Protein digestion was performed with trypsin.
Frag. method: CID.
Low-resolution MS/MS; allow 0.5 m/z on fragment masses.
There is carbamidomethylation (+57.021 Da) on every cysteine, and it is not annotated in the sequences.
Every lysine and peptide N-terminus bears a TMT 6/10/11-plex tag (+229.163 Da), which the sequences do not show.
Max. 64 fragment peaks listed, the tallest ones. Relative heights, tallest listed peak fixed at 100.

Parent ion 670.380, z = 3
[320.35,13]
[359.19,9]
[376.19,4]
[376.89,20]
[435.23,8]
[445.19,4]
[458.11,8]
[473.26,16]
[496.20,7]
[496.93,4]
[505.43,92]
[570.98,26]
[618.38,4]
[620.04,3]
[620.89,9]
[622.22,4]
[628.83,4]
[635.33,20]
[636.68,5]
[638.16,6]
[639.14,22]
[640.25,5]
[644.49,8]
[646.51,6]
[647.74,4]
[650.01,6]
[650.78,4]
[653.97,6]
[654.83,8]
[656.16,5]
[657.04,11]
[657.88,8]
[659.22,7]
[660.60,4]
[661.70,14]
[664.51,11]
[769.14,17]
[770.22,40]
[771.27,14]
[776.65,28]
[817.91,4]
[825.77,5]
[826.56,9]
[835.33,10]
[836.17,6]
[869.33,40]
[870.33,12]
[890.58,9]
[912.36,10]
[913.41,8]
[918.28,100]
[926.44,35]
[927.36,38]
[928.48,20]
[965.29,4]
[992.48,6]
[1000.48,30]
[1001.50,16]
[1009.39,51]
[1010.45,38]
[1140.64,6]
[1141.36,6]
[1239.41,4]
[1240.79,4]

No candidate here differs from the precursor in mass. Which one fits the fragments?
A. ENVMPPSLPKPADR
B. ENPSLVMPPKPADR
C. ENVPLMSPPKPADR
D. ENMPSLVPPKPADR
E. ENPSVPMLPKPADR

Option B. Count the b and y ions that match: 9 for A, 18 for B, 12 for C, 12 for D and 9 for E.

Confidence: 0.99
Interpreted peaks:
- 458.11: y4
- 912.36: y6
- 1009.39: y7
- 505.43: y7^2
- 1140.64: y8
- 570.98: y8^2
- 1239.41: y9
- 769.14: y12^2
- 825.77: y13^2
- 359.19: b1
- 473.26: b2
- 657.04: b4
- 770.22: b5
- 869.33: b6
- 435.23: b6^2
- 1000.48: b7
- 776.65: b10^2
- 918.28: b13^2
- 639.14: b4-H2O
- 445.19: a2
- 664.51: precursor-H2O^3
- 771.27: b5 M+1
- 870.33: b6 M+1
- 1001.50: b7 M+1
- 1010.45: y7 M+1